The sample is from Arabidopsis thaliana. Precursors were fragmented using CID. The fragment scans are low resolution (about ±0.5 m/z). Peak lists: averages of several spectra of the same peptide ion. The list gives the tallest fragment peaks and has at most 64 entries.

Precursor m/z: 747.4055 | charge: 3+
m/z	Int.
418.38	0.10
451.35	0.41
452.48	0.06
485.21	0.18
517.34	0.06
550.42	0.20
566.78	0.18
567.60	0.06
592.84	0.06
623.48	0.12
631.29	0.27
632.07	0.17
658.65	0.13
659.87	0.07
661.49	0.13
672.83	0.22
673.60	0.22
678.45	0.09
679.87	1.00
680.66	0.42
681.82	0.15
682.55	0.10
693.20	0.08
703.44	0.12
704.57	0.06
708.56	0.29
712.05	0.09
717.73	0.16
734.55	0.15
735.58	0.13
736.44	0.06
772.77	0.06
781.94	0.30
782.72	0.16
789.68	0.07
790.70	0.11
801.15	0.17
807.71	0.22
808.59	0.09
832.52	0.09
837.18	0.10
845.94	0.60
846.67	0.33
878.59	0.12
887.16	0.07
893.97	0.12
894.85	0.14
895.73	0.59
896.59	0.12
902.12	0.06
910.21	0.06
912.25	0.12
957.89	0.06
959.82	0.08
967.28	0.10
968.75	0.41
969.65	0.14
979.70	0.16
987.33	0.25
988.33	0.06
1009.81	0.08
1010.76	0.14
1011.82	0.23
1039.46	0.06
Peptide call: (itraq8)-IVGEEHYETAQ(deam)QVK(itraq8), highly likely; alternatively (itraq8)-IVGEEHYETAQQ(deam)VK(itraq8), less likely
The site of the modification is ambiguous.
Modifications: an iTRAQ 8-plex tag on the N-terminus, deamidation on Q11 and an iTRAQ 8-plex tag on K14 | Elemental formula: C85[13C]14H158N24[15N]2O32 | Organism: Arabidopsis thaliana
Fragment matches for the leading candidate:
b(1): 418.38
y(1): 451.35
y(1) isotope: 452.48
b(2): 517.34
y(2): 550.42
b(7)++: 566.78
b(8)++: 631.29
y(3)-NH3: 661.49
y(3): 678.45
b(4): 703.44
b(4) isotope: 704.57
b(10)++: 717.73
b(11)++: 781.94
y(4)-H2O: 789.68
y(4): 807.71
y(4) isotope: 808.59
b(5): 832.52
b(12)++: 845.94
y(5): 878.59
b(13)++: 895.73
y(13)++: 912.25
y(6): 979.70